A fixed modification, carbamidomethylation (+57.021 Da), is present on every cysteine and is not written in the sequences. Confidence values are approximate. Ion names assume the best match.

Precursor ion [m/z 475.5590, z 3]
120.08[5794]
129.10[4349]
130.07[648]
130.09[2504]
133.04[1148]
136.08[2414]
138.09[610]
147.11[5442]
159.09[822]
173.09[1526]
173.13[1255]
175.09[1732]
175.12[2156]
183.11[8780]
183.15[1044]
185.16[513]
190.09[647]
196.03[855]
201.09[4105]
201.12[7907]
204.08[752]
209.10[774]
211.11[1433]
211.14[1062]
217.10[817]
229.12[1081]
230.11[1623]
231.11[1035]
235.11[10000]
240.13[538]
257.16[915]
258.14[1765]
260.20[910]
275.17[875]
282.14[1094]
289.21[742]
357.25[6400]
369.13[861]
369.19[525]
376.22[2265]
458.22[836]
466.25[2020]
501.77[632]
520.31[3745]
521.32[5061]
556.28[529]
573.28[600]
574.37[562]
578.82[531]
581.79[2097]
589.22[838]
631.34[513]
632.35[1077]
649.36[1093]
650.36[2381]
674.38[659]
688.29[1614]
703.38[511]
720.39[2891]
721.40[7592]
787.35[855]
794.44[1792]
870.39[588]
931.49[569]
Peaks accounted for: F immonium 120.08, y1-H2O 129.10, y1-NH3 130.09, C(cam) immonium 133.04, Y immonium 136.08, y2²⁺ 138.09, y1 147.11, a2 235.11, y2-H2O 257.16, y2-NH3 258.14, y2 275.17, int CAH 369.13, y3 376.22, y8²⁺ 466.25, y9²⁺ 501.77, y10²⁺ 581.79, y6-NH3 720.39, y7 794.44, y8 931.49
Best hit: DFCAHGYVVTQK
Match confidence: 99%
Formula: C63H93N17O19S
Theoretical neutral mass: 1423.6554 Da
Mass error: -0.2 ppm
Bonds covered: 7 of 11
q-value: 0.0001
Neutral mass: 1423.655 Da
Order taken from the database: D1-F2, G6-V9

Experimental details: Proteins were subjected to digestion with trypsin. The instrument was Orbitrap Exploris 480, and the fragmentation method was HCD.